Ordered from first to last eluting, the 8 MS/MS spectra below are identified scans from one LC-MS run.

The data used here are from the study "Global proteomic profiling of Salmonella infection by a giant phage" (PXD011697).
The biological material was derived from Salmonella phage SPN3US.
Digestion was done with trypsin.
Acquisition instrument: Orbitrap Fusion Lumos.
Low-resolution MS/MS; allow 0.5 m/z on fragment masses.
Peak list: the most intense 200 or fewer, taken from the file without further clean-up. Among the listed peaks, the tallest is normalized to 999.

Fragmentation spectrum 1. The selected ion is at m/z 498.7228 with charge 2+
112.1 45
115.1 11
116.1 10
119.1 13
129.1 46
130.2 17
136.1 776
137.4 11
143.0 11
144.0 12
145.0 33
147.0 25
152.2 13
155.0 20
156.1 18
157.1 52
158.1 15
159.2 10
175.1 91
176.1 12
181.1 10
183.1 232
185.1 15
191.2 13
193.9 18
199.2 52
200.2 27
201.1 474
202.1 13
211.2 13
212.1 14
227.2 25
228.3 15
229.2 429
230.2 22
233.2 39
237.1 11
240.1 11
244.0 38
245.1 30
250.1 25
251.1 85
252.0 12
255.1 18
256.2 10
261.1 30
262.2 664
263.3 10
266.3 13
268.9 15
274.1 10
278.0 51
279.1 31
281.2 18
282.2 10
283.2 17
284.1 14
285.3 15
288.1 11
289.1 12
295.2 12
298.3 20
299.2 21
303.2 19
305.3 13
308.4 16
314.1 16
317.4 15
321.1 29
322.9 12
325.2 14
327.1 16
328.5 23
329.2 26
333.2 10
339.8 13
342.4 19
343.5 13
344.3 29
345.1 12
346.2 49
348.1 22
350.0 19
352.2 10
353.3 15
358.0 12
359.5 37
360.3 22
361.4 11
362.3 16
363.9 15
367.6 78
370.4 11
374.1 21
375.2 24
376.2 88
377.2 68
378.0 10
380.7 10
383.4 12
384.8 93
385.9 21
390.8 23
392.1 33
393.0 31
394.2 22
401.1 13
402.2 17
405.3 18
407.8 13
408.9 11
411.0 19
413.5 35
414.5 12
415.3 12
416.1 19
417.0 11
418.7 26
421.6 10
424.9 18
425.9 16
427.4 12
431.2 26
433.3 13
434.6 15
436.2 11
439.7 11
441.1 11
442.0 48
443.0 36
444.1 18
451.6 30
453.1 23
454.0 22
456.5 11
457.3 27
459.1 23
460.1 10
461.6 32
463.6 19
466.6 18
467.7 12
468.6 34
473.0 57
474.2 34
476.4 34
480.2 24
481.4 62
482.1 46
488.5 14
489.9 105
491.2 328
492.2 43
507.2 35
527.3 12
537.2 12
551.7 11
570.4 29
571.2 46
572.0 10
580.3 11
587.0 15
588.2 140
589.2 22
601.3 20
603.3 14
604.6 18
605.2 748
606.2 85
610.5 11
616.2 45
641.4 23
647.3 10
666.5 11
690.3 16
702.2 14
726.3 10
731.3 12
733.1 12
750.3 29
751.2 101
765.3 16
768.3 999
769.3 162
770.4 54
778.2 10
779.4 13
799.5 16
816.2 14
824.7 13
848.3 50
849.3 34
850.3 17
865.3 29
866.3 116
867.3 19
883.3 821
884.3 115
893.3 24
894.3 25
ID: LDYNNDSR
Conf.: 99%
Matched intensity: 62%; Residues whose order the peaks leave open: none
Peak annotations:
768.3  y6
883.3  y7
136.1  Imm-Y
605.2  y5
262.2  y2
201.1  a2
229.2  b2
491.2  y4
769.3  y6 13C
588.2  y5-NH3
866.3  y7-NH3
884.3  y7 13C
489.9  p-H2O++
751.2  y6-NH3
384.8  y6++
175.1  y1
606.2  y5 13C
377.2  y3
157.1  y1-H2O
492.2  y4 13C
589.2  y5-NH3 13C
374.1  b3-H2O
867.3  y7-NH3 13C
378.0  y3 13C

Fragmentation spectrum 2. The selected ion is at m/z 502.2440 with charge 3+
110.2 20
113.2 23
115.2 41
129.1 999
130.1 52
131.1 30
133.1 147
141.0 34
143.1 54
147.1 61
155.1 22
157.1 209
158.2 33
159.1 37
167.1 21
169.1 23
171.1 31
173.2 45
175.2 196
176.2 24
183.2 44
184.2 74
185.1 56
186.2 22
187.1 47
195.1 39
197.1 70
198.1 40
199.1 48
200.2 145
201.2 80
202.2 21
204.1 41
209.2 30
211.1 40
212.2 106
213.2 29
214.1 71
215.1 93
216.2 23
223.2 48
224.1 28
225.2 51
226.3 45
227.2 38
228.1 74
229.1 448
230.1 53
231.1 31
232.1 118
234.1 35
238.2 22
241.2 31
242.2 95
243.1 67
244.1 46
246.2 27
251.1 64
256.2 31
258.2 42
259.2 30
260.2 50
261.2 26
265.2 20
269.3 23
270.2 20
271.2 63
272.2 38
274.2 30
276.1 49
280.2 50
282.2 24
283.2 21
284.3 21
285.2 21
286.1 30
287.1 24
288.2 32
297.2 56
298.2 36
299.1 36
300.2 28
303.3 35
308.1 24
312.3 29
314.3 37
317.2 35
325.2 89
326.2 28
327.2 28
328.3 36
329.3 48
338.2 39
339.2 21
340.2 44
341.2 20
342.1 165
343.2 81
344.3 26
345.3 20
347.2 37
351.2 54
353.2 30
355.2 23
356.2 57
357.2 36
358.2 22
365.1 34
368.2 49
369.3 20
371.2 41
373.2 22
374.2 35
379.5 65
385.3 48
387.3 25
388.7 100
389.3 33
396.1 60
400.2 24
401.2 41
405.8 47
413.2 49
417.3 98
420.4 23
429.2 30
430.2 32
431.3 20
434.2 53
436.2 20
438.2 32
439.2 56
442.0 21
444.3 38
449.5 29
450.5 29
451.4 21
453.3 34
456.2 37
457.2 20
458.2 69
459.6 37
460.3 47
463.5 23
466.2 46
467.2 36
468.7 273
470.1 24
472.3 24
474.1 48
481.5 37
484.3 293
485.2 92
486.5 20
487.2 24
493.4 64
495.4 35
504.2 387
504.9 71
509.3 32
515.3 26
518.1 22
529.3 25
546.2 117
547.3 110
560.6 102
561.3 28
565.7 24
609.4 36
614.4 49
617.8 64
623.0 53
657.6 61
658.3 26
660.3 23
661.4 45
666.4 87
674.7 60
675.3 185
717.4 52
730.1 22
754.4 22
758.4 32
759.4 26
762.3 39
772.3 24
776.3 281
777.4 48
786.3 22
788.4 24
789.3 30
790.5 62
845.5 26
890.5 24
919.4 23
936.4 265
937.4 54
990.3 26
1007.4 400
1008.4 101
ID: GVNNIAC(+57.02)TEENKR
Conf.: 99%
Matched intensity: 28%; Source protein: DNA-directed RNA polymerase (SPN3US_0034, G5DEC7); Residues whose order the peaks leave open: G1-V2, N11-K12
Peak annotations:
129.1  a2
1007.4  y8
776.3  y6
468.7  y7++
936.4  y7
157.1  b2
175.2  y1
675.3  y5
546.2  y4
560.6  y9++
1008.4  y8 13C
388.7  y6++
417.3  y3
937.4  y7 13C
777.4  y6 13C

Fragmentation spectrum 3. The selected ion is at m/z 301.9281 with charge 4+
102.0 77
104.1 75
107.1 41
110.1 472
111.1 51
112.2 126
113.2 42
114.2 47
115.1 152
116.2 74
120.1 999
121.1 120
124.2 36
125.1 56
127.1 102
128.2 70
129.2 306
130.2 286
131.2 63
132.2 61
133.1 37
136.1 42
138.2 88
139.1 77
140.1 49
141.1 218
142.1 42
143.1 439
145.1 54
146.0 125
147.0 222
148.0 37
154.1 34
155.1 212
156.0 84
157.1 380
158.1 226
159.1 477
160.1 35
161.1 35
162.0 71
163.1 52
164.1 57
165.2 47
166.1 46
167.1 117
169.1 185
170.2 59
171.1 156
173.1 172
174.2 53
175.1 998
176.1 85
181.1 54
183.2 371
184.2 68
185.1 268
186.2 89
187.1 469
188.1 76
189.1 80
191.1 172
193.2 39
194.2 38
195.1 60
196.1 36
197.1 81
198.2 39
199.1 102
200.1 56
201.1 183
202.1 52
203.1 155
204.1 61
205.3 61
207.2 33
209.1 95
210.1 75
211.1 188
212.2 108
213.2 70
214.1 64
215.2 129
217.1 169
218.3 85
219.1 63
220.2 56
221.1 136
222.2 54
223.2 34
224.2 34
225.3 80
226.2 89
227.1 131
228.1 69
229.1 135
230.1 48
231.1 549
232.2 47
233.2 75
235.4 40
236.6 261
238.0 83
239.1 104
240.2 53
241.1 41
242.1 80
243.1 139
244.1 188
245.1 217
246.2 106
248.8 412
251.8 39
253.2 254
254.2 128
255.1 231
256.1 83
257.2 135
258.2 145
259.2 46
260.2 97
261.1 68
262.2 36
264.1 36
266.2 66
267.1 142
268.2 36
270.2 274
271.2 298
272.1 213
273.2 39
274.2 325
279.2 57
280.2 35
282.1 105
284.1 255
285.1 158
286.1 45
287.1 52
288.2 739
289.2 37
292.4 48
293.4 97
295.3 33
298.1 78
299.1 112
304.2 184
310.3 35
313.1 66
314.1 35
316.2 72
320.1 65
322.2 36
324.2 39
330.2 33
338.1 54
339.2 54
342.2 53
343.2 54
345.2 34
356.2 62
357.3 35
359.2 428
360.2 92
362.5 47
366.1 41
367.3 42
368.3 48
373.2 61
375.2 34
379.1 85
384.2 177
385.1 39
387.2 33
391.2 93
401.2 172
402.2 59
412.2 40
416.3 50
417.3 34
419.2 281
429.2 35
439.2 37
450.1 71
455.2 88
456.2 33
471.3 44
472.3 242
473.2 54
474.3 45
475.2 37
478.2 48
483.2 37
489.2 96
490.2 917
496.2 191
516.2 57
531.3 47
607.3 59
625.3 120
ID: IRNPVEHALR
Conf.: 99%
Matched intensity: 17%; Source protein: Uncharacterized protein (SPN3US_0257, G5DF00); Residues whose order the peaks leave open: I1-N3, P4-V5
Peak annotations:
175.1  y1
288.2  y2
110.1  Imm-H
359.2  y3
248.8  y4++
157.1  y1-H2O
270.2  b2 or y2-H2O
496.2  y4
384.2  b3
625.3  y5
360.2  y3 13C
385.1  b3 13C

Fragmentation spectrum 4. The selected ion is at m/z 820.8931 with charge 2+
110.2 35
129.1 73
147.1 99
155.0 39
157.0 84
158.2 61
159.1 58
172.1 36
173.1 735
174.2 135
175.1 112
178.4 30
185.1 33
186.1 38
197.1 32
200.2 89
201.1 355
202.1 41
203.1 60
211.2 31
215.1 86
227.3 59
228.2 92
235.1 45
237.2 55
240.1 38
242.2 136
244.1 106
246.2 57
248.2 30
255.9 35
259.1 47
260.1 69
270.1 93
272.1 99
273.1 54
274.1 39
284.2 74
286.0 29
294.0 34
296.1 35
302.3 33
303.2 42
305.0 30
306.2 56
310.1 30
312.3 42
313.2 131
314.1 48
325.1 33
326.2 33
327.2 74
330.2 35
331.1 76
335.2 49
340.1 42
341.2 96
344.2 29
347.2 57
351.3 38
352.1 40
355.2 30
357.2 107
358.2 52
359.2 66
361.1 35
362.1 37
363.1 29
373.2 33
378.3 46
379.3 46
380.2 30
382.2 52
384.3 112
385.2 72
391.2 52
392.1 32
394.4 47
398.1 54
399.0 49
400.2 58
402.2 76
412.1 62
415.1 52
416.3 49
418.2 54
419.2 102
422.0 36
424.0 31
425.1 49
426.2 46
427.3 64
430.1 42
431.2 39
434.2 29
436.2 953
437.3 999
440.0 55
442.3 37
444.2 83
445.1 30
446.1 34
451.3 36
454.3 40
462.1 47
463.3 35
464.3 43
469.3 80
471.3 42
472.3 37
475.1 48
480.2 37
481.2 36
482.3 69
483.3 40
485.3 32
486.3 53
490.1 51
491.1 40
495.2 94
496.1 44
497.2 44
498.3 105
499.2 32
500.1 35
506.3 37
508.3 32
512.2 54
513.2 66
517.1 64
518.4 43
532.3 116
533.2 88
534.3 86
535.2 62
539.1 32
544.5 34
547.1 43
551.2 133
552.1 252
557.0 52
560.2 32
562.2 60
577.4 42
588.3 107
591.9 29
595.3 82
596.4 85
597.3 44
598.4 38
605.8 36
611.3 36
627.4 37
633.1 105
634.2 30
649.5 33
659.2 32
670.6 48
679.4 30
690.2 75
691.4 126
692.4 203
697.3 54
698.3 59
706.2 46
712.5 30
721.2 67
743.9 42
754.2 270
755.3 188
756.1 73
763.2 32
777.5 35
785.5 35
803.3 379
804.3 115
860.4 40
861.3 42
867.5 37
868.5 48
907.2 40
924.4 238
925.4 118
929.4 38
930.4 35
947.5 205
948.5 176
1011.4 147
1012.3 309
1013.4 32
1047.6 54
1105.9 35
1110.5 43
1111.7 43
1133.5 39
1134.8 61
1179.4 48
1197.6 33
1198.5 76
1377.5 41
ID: SIAGDSVSGLGTGGM(+15.99)STK
Conf.: 99%
Matched intensity: 18%; Residues whose order the peaks leave open: S1-I2, G4-D5, G9-L10
Peak annotations:
173.1  a2
201.1  b2
754.2  y8
924.4  y10
1011.4  y11
925.4  y10 13C
244.1  a3
147.1  y1
272.1  b3
596.4  y6
444.2  b5
482.3  y4
513.2  b6-H2O
697.3  y7
335.2  y3
597.3  y6 13C
1110.5  y12
1197.6  y13
539.1  y5
445.1  b5 13C
248.2  y2

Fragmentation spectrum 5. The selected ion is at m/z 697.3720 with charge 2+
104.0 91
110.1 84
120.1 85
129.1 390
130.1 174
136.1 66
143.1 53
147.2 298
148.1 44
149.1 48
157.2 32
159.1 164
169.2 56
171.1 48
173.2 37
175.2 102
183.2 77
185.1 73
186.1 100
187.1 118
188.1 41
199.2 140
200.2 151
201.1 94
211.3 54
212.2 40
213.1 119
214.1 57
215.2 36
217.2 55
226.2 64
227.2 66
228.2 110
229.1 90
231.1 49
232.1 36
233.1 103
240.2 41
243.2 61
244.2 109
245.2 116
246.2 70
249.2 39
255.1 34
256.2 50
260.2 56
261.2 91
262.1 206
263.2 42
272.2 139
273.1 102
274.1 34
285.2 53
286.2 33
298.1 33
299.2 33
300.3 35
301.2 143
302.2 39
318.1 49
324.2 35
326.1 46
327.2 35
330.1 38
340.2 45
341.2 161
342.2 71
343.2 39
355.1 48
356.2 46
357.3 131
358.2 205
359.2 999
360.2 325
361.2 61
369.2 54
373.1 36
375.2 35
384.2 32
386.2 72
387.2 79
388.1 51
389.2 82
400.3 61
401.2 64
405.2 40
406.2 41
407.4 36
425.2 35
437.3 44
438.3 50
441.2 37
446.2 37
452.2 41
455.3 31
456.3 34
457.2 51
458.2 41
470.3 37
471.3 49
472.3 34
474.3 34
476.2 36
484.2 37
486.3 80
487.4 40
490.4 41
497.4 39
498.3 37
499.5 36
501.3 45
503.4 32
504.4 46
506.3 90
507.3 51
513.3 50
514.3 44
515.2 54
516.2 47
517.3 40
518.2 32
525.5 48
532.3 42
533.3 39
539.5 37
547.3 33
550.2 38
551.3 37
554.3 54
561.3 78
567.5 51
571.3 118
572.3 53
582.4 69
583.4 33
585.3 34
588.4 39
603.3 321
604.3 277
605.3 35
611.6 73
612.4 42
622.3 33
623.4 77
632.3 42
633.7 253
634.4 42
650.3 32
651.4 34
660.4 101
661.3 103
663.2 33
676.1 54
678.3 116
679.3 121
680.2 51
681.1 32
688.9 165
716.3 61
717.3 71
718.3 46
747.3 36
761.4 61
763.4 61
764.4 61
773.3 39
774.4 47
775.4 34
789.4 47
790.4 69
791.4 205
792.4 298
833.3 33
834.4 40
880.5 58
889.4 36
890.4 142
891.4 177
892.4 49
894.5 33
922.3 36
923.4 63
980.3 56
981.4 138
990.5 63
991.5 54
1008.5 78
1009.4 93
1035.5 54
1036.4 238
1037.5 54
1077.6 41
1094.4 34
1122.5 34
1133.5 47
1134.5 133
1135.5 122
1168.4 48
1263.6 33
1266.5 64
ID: KGSIEYIPFPDK
Conf.: 99%
Matched intensity: 30%; Residues whose order the peaks leave open: K1-G2
Peak annotations:
359.2  y3
129.1  y1-H2O
360.2  y3 13C
603.3  y5
147.2  y1
262.1  y2
791.4  b7
358.2  a4
341.2  y3-H2O
678.3  b6
245.2  a3
244.2  y2-H2O
661.3  b6-NH3
273.1  b3
660.4  b6-H2O
186.1  b2
506.3  y4
120.1  Imm-F
1008.5  y8
386.2  b4
136.1  Imm-Y
990.5  y8-H2O
169.2  b2-NH3
1035.5  b9
515.2  b5
369.2  b4-NH3
256.2  b3-NH3
774.4  b7-NH3
255.1  b3-H2O
585.3  y5-H2O

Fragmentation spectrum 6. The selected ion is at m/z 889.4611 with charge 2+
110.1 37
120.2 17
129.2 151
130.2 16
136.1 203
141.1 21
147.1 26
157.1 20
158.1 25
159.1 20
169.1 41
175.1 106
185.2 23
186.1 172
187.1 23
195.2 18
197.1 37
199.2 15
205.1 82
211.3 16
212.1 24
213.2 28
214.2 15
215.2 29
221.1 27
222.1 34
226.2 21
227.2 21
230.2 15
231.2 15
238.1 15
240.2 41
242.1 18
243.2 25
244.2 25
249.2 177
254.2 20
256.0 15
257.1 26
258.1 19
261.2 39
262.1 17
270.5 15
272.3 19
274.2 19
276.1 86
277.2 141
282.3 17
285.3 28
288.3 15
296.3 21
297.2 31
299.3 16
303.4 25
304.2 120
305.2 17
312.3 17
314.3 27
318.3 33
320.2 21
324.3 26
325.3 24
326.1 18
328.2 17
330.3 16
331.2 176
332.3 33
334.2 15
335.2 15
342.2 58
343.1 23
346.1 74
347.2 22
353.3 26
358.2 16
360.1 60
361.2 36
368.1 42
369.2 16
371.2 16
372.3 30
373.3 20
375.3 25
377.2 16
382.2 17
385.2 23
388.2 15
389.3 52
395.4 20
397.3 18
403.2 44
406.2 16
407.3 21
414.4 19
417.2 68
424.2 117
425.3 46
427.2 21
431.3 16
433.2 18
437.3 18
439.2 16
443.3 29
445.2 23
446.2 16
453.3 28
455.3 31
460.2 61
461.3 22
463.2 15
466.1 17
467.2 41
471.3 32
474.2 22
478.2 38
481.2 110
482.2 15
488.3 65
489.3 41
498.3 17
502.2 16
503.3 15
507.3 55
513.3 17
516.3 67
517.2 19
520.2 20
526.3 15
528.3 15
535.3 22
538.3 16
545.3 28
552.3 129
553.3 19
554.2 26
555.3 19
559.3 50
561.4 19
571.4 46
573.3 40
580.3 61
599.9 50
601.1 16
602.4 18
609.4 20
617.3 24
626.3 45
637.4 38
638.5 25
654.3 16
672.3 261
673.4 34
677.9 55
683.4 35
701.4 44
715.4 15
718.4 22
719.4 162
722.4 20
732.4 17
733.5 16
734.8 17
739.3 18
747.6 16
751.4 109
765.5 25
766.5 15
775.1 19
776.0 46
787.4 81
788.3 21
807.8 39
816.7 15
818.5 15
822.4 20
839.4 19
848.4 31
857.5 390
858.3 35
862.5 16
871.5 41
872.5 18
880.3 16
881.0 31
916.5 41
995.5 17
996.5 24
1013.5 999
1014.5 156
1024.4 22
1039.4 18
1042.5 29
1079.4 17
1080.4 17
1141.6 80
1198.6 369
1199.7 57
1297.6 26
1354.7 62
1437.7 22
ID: YLM(+15.99)GVGKPEDLVEGVR
Conf.: 99%
Matched intensity: 41%; Residues whose order the peaks leave open: Y1-L2, G14-V15
Peak annotations:
1013.5  y9
1198.6  y11
672.3  y6
249.2  a2
331.2  y3
1014.5  y9 13C
277.2  b2
552.3  a5
424.2  b3
481.2  b4
751.4  y14++
175.1  y1
787.4  y7
1141.6  y10
1354.7  y13
580.3  b5
460.2  y4
1199.7  y11 13C
559.3  y5
425.3  b3 13C
916.5  y8
637.4  b6
673.4  y6 13C
453.3  a4
1297.6  y12
257.1  y2-NH3
765.5  b7
996.5  y9-NH3
461.3  y4 13C
788.3  y7 13C
157.1  y1-H2O
609.4  a6
766.5  b7 13C
482.2  b4 13C

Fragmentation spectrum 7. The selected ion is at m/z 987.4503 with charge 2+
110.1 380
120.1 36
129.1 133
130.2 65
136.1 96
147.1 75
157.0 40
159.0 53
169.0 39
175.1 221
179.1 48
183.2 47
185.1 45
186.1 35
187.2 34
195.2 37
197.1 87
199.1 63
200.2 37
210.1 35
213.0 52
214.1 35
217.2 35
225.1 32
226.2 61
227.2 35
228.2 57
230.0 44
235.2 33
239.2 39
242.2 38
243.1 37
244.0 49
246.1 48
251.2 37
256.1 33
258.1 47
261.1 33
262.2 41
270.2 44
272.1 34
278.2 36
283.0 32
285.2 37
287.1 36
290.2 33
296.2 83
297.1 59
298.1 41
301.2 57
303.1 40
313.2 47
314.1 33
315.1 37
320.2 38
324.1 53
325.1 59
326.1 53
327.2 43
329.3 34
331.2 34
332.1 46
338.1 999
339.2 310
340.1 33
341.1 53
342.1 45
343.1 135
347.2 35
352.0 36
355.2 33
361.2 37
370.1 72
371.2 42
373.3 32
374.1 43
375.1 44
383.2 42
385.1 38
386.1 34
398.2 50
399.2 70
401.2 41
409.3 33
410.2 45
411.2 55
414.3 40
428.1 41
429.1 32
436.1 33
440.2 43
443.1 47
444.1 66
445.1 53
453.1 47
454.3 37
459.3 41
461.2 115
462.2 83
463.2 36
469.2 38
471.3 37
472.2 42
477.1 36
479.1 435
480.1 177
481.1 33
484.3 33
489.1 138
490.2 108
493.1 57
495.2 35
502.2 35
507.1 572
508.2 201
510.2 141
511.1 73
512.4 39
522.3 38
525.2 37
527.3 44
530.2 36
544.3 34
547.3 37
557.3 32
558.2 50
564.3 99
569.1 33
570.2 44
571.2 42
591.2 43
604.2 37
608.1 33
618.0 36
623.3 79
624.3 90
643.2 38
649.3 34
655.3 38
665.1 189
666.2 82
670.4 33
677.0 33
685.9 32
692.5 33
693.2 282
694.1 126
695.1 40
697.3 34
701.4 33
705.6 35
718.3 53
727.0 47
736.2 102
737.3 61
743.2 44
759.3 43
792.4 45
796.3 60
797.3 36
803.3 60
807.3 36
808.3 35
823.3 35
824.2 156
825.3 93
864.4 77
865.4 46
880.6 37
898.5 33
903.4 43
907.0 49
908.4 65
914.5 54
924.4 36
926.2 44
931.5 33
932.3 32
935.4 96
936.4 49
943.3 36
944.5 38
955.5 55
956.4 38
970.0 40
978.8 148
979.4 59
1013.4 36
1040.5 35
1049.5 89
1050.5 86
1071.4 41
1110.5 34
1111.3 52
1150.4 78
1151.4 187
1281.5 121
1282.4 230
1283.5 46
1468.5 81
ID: (-17.03)-QGNSHWMTNAQLLGDYR
Conf.: 99%
Matched intensity: 38%; Residues whose order the peaks leave open: Q1-G2
Peak annotations:
338.1  y2
507.1  b5
479.1  a5
110.1  Imm-H
693.2  b6
175.1  y1
508.2  b5 13C
665.1  a6
824.2  b7
510.2  y4
489.1  b5-H2O
694.1  b6 13C
1281.5  y11
736.2  y6
136.1  Imm-Y
935.4  y8
825.3  b7 13C
1049.5  y9
623.3  y5
864.4  y7
370.1  b4
737.3  y6 13C
796.3  a7
493.1  y4-NH3
159.0  Imm-W
936.4  y8 13C
453.1  y3
865.4  y7 13C
157.0  y1-H2O
169.0  b2
352.0  b4-H2O
1110.5  b10
436.1  y3-NH3
283.0  b3

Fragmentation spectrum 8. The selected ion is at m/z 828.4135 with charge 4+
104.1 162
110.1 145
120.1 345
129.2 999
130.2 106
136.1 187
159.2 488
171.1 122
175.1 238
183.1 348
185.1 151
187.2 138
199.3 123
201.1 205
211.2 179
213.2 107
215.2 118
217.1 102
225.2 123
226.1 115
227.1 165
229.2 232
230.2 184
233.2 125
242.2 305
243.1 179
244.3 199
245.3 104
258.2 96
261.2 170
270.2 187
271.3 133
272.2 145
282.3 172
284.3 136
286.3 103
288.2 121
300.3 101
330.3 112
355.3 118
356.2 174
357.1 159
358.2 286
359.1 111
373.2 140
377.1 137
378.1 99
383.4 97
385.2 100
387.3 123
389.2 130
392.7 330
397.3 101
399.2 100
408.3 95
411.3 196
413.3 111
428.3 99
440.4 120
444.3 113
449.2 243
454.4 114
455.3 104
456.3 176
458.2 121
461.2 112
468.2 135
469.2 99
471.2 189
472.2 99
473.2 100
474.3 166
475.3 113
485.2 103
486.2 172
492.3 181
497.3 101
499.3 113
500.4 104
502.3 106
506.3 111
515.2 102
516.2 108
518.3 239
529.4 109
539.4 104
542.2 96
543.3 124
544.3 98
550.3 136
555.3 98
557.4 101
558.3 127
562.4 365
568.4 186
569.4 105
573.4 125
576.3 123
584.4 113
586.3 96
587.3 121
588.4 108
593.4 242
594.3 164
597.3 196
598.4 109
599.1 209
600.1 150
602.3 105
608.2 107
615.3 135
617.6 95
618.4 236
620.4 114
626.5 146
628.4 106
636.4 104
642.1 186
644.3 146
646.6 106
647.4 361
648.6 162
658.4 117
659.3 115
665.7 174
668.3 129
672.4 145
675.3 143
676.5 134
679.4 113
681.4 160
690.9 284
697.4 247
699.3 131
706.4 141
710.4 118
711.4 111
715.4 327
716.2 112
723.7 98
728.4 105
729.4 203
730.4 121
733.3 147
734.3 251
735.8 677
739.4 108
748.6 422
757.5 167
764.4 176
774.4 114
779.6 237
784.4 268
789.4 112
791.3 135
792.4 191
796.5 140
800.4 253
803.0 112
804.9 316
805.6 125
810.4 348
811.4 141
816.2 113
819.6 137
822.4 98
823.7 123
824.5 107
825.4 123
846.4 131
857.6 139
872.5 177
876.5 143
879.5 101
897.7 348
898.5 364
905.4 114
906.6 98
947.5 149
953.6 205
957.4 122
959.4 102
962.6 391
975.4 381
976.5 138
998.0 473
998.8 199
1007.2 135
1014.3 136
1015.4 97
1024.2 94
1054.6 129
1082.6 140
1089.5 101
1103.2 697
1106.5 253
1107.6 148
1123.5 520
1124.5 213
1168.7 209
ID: LKNDFDLEMPIAEWLDKEPELHEETLR
Conf.: 99%
Matched intensity: 29%; Residues whose order the peaks leave open: L1-K2, E13-W14, D16-E18, P19-L21
Peak annotations:
1103.2  y18++
735.8  y18+++
1123.5  y9
159.2  Imm-W
998.0  y16++
748.6  y12++
962.6  y15++
975.4  b8
562.4  y9++
647.4  y5
120.1  Imm-F
392.7  y6++
715.4  b6-H2O
804.9  y13++
242.2  b2
784.4  y6
1106.5  b9
518.3  y4
175.1  y1
618.4  b5
1124.5  y9 13C
1168.7  y19++
471.2  b4
356.2  b3
104.1  Imm-M
648.6  y5 13C
1107.6  b9 13C
733.3  b6
110.1  Imm-H
976.5  b8 13C
846.4  b7
389.2  y3
1054.6  y17++
288.2  y2
716.2  b6-H2O 13C